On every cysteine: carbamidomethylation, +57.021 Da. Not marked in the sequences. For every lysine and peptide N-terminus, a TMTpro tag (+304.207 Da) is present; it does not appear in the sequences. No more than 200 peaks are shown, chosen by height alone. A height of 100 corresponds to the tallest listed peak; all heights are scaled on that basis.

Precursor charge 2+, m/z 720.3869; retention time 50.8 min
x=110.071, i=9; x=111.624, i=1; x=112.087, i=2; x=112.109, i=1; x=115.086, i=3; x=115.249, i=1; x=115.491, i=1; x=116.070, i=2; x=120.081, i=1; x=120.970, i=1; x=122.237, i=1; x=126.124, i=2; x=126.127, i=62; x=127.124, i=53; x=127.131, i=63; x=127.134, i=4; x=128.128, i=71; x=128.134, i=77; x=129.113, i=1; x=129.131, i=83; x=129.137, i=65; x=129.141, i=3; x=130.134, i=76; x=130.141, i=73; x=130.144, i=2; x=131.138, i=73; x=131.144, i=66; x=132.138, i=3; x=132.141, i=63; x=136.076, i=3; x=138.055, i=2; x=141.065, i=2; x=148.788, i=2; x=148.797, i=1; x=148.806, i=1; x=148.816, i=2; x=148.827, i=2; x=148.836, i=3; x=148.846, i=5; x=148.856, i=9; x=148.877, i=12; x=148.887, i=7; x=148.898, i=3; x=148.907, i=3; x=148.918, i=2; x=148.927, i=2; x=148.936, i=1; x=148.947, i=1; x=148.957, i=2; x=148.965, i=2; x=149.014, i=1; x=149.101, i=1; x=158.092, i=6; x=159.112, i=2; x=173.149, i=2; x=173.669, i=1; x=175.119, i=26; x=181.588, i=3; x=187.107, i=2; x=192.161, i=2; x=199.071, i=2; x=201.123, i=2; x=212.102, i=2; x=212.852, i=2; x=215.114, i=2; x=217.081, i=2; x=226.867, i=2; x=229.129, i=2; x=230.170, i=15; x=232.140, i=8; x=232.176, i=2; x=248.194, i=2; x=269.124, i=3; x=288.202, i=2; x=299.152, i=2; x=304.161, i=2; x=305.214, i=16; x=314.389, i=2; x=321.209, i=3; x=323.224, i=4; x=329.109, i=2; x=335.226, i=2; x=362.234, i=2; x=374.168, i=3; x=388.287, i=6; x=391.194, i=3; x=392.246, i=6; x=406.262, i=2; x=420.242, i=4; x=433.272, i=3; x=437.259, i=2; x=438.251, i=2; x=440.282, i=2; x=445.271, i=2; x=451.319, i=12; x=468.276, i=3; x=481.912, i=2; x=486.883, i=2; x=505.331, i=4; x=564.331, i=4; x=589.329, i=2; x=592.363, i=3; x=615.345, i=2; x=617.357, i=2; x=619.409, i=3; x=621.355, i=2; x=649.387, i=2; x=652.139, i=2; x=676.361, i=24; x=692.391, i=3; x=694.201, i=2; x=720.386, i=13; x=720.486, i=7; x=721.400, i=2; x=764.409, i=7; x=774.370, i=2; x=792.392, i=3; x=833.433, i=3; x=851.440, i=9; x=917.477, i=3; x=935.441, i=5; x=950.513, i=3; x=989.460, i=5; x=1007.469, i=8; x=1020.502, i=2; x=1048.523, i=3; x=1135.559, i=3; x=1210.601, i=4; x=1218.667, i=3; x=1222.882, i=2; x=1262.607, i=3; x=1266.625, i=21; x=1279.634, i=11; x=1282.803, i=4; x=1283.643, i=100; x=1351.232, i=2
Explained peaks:
  175.12 y1 +R
  304.16 y2 +E
  391.19 y3 +S
  589.33 y5 +VV
  676.36 y6 +S
  935.44 y9 +SGD
  1048.52 y10 +I
  392.25 b1 +S
  505.33 b2 +I
  592.36 b3 +S
  649.39 b4 +G
  764.41 b5 +D
  851.44 b6 +S
  950.51 b7 +V
  158.09 y1-NH3
  374.17 y3-NH3
  774.37 y7-NH3
  833.43 b6-H2O
  720.39 parent++
  112.09 imm R-NH3
  129.11 imm R
  305.21 cleaved tag
  126.12 tag reporter
  126.13 tag reporter
  127.12 tag reporter
  127.13 tag reporter
  127.13 tag reporter
  128.13 tag reporter
  128.13 tag reporter
  129.13 tag reporter
  129.14 tag reporter
  129.14 tag reporter
  130.13 tag reporter
  130.14 tag reporter
  130.14 tag reporter
  131.14 tag reporter
  131.14 tag reporter
  132.14 tag reporter
  132.14 tag reporter
Suggested sequence: SISGDSVVSER (high)
Formula: C53[13C]7H103N15[15N]2O23
Theoretical neutral mass: 1438.7588 Da
Share of listed intensity explained: 70%
Bond coverage: 10 of 10
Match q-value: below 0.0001
Protein match: Glutamine and serine-rich protein 1 (Qser1, A0A338P6K9)
Position in protein: 1067-1077
Residues the ladder does not order: none

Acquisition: Species sampled: Mus musculus. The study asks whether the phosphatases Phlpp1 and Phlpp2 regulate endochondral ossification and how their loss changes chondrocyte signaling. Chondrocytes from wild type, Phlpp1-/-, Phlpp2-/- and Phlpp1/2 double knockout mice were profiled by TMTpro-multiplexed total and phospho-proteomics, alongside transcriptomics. Experimental condition: material: chondrocytes; extract: total protein (unenriched); fraction: 05. The proteins underwent trypsin digestion. Spectrometer: Orbitrap Fusion Lumos.